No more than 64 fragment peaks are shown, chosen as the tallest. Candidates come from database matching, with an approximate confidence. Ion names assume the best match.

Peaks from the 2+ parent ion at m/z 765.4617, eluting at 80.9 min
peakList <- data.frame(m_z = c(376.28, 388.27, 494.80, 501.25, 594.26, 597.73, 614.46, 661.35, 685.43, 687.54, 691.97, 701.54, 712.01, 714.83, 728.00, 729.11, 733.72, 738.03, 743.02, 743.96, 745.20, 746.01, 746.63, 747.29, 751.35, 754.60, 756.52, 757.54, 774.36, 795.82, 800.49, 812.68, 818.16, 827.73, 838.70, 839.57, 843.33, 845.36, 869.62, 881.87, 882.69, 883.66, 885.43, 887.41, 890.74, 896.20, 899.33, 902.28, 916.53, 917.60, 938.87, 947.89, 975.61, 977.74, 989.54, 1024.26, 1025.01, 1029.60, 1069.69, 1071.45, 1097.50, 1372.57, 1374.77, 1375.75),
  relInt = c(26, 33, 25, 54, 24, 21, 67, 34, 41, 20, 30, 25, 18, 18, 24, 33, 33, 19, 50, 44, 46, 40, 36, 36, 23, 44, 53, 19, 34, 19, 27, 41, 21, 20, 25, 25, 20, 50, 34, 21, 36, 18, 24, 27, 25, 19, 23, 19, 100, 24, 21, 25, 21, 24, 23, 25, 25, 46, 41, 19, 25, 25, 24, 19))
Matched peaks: 376.28 = y1, 661.35 = y3, 774.36 = y4, 845.36 = y5, 916.53 = y6, 1029.60 = y7, 388.27 = b2, 501.25 = b3, 614.46 = b4, 685.43 = b5, 869.62 = b7, 1097.50 = b8, 917.60 = y6 iso1
Match: [TMT6plex]-SALIAALC[Nethylmaleimide]GK[TMT6plex]
Certainty: near certain
Chemical formula: C63[13C]8H122N14[15N]2O18S
Calculated mass: 1528.9053 Da
Precursor error: +2.3 ppm
Cleavages seen: 8 of 9
Taxon: Mus musculus
Neutral mass: 1528.909 Da

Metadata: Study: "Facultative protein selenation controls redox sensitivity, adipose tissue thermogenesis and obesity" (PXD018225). Sample source (organism): Mus musculus. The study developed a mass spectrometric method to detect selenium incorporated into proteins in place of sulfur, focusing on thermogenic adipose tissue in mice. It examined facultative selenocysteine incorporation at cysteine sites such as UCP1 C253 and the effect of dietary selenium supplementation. The digestion used trypsin. Mass spectrometer: LTQ Orbitrap Velos. Fragmentation method: CID. Fragment masses are of low resolution, good to about 0.5 m/z.